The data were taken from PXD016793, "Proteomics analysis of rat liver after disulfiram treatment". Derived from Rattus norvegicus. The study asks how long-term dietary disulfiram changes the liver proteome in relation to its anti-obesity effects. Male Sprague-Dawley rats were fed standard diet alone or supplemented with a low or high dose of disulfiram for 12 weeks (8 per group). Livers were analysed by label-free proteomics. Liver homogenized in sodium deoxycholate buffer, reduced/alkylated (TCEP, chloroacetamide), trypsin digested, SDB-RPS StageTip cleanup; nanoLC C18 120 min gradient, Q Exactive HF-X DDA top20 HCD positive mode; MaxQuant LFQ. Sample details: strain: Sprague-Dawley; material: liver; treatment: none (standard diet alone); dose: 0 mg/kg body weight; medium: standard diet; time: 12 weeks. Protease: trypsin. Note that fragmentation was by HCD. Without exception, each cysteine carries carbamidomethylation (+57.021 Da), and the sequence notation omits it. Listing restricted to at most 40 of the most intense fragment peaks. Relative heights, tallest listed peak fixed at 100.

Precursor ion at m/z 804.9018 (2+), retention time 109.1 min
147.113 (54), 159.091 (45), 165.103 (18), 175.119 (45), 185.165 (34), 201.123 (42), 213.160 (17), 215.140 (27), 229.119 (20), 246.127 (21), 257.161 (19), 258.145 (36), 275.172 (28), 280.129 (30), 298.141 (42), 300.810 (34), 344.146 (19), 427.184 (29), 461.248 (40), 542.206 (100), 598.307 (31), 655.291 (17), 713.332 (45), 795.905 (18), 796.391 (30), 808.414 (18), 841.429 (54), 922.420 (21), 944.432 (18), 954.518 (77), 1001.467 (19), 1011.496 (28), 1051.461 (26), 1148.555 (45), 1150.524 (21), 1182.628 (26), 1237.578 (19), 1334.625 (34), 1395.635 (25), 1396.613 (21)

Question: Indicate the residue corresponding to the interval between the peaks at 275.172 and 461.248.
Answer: The residue mass of tryptophan (W) is 186.079, which matches the gap of 186.076.

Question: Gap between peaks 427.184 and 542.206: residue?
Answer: The interval measures 115.022 and matches aspartate (D), residue mass 115.027.

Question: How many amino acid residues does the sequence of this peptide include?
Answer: 13 residues long.

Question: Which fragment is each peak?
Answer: 147.113 y1, 275.172 y2, 461.248 y3, 598.307 y4, 713.332 y5, 841.429 y6, 954.518 y7, 1182.628 y9, 298.141 b3, 427.184 b4, 542.206 b5, 655.291 b6, 1011.496 b9, 1148.555 b10, 1334.625 b11, 257.161 y2-H2O, 258.145 y2-NH3, 280.129 b3-H2O, 795.905 parent-H2O++, 796.391 parent-NH3++, 201.123 internal-VE-CO, 229.119 internal-VE, 344.146 internal-VED, 159.091 Imm-W

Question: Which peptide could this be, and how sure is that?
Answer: [-17.0265]-QSVEDILKDHWQK (confidence 99%)

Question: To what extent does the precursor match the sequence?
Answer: The calculated m/z is 804.9045, so the error is -3.3 ppm.

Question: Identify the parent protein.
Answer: Phosphoglucomutase-1 (Pgm1, A0ABZ3NNE4), residues 443 to 455.